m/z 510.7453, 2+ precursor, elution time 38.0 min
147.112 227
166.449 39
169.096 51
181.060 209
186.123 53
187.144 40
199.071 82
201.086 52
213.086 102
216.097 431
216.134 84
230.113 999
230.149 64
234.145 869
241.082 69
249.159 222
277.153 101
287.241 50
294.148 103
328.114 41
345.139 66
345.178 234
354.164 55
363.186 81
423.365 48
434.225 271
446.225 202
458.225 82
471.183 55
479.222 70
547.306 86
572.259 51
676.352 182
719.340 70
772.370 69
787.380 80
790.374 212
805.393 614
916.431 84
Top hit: SQEEIAESK
ID confidence: 99%
Lower-ranked matches: none close
PTMs: none | Formula: C41H69N11O19 | Calculated mass: 1019.4771 Da | Precursor error: -1.0 ppm | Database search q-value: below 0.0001 | Source protein: Uncharacterized protein (Bd0161, Q6MRC7) | Protein positions: 63-71 | Species: Bdellovibrio bacteriovorus
Identified fragments: 234.145 (y2), 805.393 (y7), 216.097 (b2), 434.225 (y4), 345.178 (y3-H2O), 147.112 (y1), 676.352 (y6), 547.306 (y5), 216.134 (y2-H2O), 916.431 (y8-NH3), 458.225 (y8-H2O++), 199.071 (b2-NH3), 363.186 (y3), 787.380 (y7-H2O), 345.139 (b3), 201.086 (internal AE), 328.114 (b3-NH3)

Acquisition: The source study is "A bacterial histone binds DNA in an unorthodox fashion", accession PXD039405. The sample: organism: Bdellovibrio bacteriovorus; material: cells; extract: whole cell extract; method: Q Exactive, HCD, 120 min gradient. Proteins were proteolysed with trypsin. For these spectra the fragmentation method was HCD.